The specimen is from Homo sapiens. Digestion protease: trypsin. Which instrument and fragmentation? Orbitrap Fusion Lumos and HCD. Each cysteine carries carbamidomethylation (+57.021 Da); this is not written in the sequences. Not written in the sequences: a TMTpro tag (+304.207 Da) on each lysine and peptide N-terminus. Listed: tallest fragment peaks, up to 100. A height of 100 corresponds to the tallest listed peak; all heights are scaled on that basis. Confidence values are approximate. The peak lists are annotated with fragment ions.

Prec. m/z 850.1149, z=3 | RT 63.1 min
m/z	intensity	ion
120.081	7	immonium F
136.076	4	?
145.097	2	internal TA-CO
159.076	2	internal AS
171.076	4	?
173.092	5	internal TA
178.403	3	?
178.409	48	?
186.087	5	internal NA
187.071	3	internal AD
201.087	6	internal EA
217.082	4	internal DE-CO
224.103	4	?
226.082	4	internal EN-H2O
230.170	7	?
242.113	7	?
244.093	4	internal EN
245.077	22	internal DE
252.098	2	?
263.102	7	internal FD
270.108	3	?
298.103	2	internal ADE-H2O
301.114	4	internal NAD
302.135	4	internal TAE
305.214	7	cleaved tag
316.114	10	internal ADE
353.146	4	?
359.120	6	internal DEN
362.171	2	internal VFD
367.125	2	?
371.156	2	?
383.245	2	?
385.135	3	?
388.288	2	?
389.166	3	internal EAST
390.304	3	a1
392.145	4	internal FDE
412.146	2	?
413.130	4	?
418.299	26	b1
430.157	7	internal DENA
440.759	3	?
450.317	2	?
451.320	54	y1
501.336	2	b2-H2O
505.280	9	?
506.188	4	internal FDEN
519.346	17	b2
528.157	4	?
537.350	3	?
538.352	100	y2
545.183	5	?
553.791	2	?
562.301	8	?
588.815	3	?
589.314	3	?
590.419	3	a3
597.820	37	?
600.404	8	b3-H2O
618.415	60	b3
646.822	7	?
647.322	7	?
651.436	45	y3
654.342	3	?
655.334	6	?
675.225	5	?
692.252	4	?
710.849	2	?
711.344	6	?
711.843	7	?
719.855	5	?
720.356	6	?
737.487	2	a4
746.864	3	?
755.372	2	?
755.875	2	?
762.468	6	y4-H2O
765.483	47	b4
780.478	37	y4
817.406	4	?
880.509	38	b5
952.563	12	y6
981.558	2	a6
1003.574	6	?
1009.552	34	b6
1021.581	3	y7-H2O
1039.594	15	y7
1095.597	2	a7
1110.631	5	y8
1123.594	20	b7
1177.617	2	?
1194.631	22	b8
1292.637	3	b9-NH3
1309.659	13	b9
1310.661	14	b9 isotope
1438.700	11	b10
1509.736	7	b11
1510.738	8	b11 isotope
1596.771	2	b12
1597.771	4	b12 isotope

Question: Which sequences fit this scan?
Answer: ITVFDENADEASTAELSK
Confidence in the match: very strong, 99%

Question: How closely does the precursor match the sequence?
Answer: The calculated m/z is 850.1140, so the error is +1.1 ppm.

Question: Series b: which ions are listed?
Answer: b1, b2, b3, b4, b5, b6, b7, b8, b9, b10, b11 and b12.

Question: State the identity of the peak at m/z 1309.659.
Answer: At m/z 1309.659 the ion is b9, which denotes the first 9 residues (ITVFDENAD), charge 1+.